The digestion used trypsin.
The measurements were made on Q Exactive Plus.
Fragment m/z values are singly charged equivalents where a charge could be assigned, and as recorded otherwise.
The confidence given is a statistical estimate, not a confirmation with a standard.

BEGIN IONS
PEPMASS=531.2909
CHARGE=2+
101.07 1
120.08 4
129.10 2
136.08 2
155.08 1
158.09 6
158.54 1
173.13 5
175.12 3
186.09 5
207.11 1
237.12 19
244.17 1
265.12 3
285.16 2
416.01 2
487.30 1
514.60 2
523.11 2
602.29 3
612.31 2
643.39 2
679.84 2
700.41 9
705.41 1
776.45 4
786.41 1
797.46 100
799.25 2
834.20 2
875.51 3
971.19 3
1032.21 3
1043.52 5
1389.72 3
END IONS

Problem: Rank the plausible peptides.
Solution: TYPGGVQALR
ID confidence: confident
Not ruled out: n/a

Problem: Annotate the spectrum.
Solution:
175.12	y1
487.30	y4
643.39	y6
700.41	y7
797.46	y8
265.12	b2
158.09	y1-NH3
237.12	a2
155.08	internal-PG
285.16	internal-GVQ
101.07	imm. Q
136.08	imm. Y

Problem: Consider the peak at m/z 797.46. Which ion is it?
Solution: The ion at m/z 797.46 is y8, corresponding to the last 8 residues (PGGVQALR), charge 1+.

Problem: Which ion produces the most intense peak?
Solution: The m/z 797.46 peak is y8, meaning the last 8 residues (PGGVQALR), charge 1+.

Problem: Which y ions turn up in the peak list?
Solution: y1, y4, y6, y7 and y8.

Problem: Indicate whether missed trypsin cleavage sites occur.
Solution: No missed cleavages.